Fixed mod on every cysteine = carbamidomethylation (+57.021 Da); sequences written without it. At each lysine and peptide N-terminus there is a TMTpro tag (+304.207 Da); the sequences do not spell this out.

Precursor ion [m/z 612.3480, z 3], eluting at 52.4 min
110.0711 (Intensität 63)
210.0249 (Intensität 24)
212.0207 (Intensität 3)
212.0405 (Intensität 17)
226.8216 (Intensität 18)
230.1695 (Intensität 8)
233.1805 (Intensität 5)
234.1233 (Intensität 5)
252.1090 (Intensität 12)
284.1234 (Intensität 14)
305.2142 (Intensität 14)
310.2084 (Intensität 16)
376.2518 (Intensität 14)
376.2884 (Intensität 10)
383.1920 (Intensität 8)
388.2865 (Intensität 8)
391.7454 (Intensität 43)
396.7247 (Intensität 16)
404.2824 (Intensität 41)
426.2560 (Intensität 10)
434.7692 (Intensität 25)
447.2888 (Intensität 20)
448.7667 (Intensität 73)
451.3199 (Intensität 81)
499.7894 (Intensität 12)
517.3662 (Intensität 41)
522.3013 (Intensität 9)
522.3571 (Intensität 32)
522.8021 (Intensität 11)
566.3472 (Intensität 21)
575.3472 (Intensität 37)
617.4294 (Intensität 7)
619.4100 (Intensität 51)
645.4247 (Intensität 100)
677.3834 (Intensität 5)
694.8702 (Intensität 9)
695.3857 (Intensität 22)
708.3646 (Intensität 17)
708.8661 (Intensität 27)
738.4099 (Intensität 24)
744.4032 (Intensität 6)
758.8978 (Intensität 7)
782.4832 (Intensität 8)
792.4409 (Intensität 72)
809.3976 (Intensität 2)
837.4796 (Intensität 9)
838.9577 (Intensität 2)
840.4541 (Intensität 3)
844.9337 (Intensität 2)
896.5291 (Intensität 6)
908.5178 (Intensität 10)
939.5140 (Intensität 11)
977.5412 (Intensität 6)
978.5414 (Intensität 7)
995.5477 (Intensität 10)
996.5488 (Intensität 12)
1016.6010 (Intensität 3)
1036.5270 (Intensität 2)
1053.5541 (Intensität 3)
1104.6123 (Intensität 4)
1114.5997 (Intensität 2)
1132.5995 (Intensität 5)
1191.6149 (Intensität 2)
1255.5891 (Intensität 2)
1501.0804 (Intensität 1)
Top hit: VIQHNFPEDK
Est. probability: 99%
Bond coverage: 9 of 9; Protein match: Highly similar to B. subtilis Jag protein (jag, Q6MGL4); Protein's organism: Bdellovibrio bacteriovorus; Observed mass: 1834.022 Da; Residues whose order the peaks leave open: none
Marked peaks:
110.0711  immonium H
252.1090  internal-HN
305.2142  whole tag
376.2884  a1
391.7454  b4^2+
396.7247  y4^2+
404.2824  b1
448.7667  b5^2+
451.3199  y1
517.3662  b2
522.3013  b6^2+
522.8021  b6^2+ isotope
566.3472  y2
617.4294  a3
645.4247  b3
677.3834  y3-18
695.3857  y3
782.4832  b4
792.4409  y4
896.5291  b5
939.5140  y5
1036.5270  y6-17
1053.5541  y6

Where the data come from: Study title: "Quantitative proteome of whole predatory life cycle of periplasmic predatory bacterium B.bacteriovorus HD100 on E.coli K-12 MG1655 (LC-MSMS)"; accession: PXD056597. In terms of species, the sample is from Bdellovibrio bacteriovorus HD100. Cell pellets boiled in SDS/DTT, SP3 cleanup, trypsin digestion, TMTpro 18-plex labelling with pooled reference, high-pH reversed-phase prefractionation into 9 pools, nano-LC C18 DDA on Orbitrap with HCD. The peptides result from digestion with trypsin. The peptides were measured on Orbitrap Fusion Lumos.